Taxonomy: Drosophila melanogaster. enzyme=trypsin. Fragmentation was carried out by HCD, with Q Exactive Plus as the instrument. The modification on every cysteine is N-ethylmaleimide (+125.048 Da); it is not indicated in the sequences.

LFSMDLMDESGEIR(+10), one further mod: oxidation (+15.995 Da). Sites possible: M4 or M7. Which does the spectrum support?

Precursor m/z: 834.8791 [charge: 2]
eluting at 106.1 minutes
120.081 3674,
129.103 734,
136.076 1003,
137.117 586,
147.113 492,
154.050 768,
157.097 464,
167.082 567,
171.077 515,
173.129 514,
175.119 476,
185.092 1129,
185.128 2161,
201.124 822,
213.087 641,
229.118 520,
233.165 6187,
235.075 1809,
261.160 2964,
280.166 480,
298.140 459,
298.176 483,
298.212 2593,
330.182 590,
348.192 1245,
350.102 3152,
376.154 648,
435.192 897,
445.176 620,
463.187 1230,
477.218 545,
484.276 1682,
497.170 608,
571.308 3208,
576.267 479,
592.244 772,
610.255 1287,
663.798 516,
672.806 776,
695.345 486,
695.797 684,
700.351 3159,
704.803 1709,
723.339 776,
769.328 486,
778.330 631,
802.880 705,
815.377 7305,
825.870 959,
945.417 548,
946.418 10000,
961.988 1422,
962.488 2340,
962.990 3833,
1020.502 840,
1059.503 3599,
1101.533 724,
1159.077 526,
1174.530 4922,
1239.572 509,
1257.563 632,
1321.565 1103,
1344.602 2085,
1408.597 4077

y8 at 946.418, y9 at 1059.503 and y10 at 1174.530: consistent with M4, not with M7. With the modification at M4, the peptide reads LFSM(ox)DLMDESGEIR(+10).

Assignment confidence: 0.99
Explained peaks: {"120.081": "immonium F", "185.128": "y1", "201.124": "internal DL-CO", "229.118": "internal DL", "233.165": "a2", "235.075": "internal SM(ox)", "261.160": "b2", "298.212": "y2", "330.182": "b3-H2O", "348.192": "b3", "350.102": "internal SM(ox)D", "376.154": "internal M(ox)DL", "463.187": "internal SM(ox)DL", "477.218": "b4-H2O", "484.276": "y4", "497.170": "internal FSM(ox)D", "571.308": "y5", "592.244": "b5-H2O", "610.255": "b5", "672.806": "y12-CH4SO++", "695.345": "a6", "695.797": "y12-H2O++", "700.351": "y6", "704.803": "y12++", "723.339": "b6", "769.328": "y13-H2O++", "778.330": "y13++", "802.880": "precursor-CH4SO++", "815.377": "y7", "825.870": "precursor-H2O++", "946.418": "y8", "1059.503": "y9", "1174.530": "y10", "1257.563": "y11-CH4SO", "1321.565": "y11", "1344.602": "y12-CH4SO", "1408.597": "y12"}